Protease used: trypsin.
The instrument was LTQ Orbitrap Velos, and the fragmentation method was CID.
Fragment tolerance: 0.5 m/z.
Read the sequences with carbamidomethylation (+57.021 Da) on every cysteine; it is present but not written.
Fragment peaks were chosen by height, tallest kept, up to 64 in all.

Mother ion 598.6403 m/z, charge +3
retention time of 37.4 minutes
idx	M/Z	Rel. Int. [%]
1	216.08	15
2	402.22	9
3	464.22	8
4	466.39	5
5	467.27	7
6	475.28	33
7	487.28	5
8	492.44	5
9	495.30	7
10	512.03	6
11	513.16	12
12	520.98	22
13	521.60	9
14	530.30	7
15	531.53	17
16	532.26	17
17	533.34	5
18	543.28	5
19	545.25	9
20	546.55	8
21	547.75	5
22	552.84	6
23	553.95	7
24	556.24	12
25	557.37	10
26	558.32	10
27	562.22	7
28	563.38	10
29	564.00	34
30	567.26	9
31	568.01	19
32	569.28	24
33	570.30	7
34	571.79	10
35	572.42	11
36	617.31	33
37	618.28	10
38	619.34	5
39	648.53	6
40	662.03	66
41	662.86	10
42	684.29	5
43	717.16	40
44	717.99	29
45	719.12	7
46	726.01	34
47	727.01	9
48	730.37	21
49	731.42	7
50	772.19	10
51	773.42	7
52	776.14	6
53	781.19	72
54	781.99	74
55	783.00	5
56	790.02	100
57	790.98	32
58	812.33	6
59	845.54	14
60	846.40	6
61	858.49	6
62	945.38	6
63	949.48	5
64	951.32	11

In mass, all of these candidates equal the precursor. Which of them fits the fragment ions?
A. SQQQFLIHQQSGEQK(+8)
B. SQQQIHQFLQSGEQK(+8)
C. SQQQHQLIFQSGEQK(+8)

SQQQFLIHQQSGEQK(+8), choice A.

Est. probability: 0.99
Ion assignments: 556.24 y5, 684.29 y6, 812.33 y7, 949.48 y8, 475.28 y8++, 532.26 y9++, 662.03 y11++, 726.01 y12++, 790.02 y13++, 216.08 b2